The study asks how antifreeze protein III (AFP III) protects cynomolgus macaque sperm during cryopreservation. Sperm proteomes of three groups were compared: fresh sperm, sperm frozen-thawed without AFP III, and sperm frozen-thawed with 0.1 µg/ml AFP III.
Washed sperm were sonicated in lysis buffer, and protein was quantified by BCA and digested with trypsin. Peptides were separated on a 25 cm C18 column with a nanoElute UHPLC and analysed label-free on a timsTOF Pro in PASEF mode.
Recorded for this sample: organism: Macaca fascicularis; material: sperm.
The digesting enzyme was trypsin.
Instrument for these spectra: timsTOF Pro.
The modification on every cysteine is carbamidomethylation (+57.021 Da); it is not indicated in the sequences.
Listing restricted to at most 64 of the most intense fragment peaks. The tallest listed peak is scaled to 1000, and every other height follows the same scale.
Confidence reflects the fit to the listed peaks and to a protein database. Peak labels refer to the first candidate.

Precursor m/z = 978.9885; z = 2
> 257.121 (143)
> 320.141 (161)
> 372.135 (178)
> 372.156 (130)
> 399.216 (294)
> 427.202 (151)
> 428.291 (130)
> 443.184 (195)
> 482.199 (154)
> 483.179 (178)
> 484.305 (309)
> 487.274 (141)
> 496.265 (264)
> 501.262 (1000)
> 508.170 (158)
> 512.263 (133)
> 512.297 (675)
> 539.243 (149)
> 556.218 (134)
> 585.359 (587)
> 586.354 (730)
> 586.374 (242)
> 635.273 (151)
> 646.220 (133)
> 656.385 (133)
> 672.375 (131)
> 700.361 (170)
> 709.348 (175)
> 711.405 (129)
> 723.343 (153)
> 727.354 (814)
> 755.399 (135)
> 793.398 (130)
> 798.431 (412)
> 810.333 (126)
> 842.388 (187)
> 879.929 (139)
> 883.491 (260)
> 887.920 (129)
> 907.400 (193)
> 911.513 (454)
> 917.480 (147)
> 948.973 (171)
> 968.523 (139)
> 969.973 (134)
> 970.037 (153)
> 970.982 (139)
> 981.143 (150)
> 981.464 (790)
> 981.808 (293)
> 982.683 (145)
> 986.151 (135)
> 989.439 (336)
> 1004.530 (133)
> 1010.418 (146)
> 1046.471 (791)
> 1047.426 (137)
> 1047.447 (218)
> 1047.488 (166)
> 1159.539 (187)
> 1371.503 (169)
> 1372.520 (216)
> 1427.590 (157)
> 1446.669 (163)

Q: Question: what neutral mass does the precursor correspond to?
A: Evaluating 2 × (m/z − 1.00728) gives 1955.962 Da.

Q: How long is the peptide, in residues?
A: Residue count: 18.

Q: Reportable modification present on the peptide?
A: Nope.

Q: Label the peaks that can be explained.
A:
| m/z | ion |
|---|---|
| 501.262 | y4 |
| 727.354 | y6 |
| 1046.471 | y9 |
| 512.297 | b5 |
| 911.513 | b9 |
| 798.431 | b8 |
| 989.439 | y8 |
| 399.216 | b4 |
| 842.388 | y7 |
| 1159.539 | y10 |
| 709.348 | y6-H2O |
| 723.343 | y13++ |
| 879.929 | y16++ |
| 968.523 | b10 |
| 969.973 | precursor-H2O++ |

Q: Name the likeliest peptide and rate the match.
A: VVAELTGQIGFDPEPQEK, almost certain, 99%
Probably mixed in: AANDAGYFNDEMAPIEVK [z=2] - b3 257.121, b5 443.184, y5 585.359, b8 810.333